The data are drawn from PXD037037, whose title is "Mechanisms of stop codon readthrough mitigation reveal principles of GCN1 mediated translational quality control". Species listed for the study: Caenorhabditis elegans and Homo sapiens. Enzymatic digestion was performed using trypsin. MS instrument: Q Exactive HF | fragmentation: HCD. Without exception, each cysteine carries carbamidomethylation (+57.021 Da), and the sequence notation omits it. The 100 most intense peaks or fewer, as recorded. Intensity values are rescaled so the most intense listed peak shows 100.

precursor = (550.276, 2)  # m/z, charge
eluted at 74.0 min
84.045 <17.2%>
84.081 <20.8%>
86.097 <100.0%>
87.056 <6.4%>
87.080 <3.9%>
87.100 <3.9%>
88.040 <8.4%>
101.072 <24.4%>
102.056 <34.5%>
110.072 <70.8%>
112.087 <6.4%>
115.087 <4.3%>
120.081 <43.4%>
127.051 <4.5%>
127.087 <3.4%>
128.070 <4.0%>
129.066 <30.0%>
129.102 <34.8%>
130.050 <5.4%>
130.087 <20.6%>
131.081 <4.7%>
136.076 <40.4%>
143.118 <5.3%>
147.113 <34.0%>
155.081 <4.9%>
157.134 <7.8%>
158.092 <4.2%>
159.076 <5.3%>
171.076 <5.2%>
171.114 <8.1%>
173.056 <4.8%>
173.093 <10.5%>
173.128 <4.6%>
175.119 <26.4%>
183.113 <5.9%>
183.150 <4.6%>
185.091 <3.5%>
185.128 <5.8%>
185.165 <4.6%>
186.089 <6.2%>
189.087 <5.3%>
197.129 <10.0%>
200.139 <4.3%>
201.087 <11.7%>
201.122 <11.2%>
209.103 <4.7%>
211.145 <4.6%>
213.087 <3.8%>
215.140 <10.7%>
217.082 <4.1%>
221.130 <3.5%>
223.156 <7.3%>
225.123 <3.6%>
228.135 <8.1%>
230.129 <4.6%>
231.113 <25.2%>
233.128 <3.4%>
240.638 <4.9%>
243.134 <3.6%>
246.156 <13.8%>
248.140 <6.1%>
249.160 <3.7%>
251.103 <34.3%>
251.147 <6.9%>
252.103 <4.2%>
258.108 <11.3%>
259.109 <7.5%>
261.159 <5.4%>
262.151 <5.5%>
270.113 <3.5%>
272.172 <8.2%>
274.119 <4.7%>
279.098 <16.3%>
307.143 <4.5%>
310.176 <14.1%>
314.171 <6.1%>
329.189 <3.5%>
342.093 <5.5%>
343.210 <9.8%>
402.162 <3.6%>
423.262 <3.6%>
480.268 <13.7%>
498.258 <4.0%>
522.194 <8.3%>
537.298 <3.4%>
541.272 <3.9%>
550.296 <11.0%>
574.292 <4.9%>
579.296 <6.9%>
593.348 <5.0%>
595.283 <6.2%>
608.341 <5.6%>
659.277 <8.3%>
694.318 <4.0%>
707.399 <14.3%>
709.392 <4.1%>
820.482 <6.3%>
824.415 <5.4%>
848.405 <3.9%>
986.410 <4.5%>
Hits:
#1 QFDTANLYK (99%)
PTMs: none
Share of listed intensity explained: 38%
Bond coverage: 7 of 8
Protein match: NADP-dependent oxidoreductase domain-containing protein (CELE_K07C5.2, Q21274)
Peak labels: 84.045 Imm-Q-NH3, 84.081 Imm-K-NH3, 86.097 Imm-L/I, 87.056 Imm-N, 87.100 Imm-L/I iso1, 88.040 Imm-D, 101.072 a1, 120.081 Imm-F, 129.102 y1-H2O, 130.087 y1-NH3, 136.076 Imm-Y, 147.113 y1, 248.140 a2, 310.176 y2, 402.162 internal-DTAN, 423.262 y3, 537.298 y4, 541.272 precursor-H2O 2+, 608.341 y5, 659.277 b6-H2O, 709.392 y6, 824.415 y7